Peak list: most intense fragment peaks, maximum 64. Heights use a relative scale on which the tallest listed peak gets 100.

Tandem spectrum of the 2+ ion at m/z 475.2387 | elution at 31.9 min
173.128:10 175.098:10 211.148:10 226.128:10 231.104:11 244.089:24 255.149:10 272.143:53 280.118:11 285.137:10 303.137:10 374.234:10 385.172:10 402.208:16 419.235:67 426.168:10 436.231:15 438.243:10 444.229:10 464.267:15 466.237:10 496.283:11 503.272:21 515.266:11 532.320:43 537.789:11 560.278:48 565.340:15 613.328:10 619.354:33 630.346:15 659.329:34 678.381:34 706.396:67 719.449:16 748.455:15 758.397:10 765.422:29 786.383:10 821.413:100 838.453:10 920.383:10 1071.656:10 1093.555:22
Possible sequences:
  GADSSIFPR (confidence 0.99)
Chemical formula: C41H64N12O14
Monoisotopic mass: 948.4665 Da
Error: -3.8 ppm
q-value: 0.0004
Interpreted peaks: 419.235 [y3] | 532.320 [y4] | 619.354 [y5] | 706.396 [y6] | 821.413 [y7] | 244.089 [b3] | 255.149 [y2-17] | 402.208 [y3-17] | 466.237 [precursor-18(2+)]

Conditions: Source organism: Mus musculus. Proteolytic enzyme: trypsin. Measured on TripleTOF 5600.